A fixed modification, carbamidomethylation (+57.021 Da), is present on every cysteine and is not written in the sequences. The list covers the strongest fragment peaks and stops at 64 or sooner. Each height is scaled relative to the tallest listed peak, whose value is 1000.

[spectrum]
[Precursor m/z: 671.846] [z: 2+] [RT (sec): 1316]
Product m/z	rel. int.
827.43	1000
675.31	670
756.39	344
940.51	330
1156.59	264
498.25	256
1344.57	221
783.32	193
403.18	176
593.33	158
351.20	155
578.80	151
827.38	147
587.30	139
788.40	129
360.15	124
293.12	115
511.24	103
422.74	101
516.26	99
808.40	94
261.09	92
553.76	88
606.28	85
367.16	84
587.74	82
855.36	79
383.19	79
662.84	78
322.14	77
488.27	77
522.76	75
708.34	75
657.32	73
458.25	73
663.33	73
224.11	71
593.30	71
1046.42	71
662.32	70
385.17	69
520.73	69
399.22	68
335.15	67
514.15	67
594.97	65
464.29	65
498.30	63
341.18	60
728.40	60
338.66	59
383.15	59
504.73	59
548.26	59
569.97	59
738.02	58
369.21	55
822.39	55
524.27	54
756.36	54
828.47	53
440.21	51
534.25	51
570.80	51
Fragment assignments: y_3 351.20, b_4-H2O 385.17, b_4 403.18, y_4 464.29, a_5 488.27, b_5-H2O 498.25, b_5 516.26, y_10++ 578.80, b_6 587.30, y_5 593.33, precursor-H2O++ 662.84, precursor-NH3++ 663.33, y_6 756.39, y_7 827.43, y_8 940.51, y_10 1156.59
Likeliest peptide: SVSEIAYELGFK - 99%
Modified residues: none
Chemical formula: C62H95N13O20
Theoretical neutral mass: 1341.6816 Da
Matched intensity: 44%
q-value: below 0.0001
Stretches of unproven order: S1-V2, S3-E4, G10-K12

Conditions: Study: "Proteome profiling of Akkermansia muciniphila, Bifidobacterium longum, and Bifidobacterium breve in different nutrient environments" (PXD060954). The sample analysed here came from Akkermansia muciniphila ATCC BAA-835. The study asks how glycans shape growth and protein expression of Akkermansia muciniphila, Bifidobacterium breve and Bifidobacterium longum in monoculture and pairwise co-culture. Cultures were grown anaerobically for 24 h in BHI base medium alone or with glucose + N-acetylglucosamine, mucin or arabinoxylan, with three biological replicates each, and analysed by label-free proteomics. Sample details: strain: ATCC BAA-835; treatment: monoculture; medium: BHI base medium; material: cell pellet; time: 24 h. Enzyme: trypsin. Mass spectrometer used: timsTOF Pro.